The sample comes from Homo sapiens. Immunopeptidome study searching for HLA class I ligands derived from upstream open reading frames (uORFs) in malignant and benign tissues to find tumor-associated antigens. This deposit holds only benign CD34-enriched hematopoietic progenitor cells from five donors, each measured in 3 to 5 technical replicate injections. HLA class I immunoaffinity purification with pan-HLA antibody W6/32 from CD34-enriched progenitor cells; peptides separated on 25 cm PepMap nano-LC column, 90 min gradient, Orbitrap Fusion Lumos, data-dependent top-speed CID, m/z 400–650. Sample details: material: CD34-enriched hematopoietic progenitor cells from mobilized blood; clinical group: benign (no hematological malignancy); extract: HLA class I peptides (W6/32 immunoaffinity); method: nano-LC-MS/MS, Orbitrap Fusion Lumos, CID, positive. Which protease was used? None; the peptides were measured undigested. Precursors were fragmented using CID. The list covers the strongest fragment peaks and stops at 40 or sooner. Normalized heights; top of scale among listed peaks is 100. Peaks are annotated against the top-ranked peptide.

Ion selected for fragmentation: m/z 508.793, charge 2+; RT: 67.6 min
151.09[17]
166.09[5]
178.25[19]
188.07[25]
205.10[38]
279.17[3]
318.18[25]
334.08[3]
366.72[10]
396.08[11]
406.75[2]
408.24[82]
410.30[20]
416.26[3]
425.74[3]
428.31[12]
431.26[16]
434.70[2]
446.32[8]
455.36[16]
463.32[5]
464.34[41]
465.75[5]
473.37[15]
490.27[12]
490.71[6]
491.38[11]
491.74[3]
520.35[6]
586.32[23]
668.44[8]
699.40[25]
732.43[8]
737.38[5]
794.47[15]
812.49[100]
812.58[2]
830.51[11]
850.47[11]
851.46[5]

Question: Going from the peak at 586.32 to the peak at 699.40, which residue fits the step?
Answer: The interval measures 113.08 and matches leucine or isoleucine (L/I), residue mass 113.08.

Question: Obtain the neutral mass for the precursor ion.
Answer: Using (m/z − 1.00728) × 2, the mass is 1015.571 Da.

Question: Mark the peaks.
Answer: {"205.10": "y1+", "318.18": "y2+", "406.75": "b8++", "431.26": "y3+", "586.32": "b6+", "699.40": "b7+", "794.47": "b8-H2O+", "812.49": "b8+", "830.51": "y7+"}

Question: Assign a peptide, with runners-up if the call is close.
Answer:
1. GESKAILLW (confidence 0.99)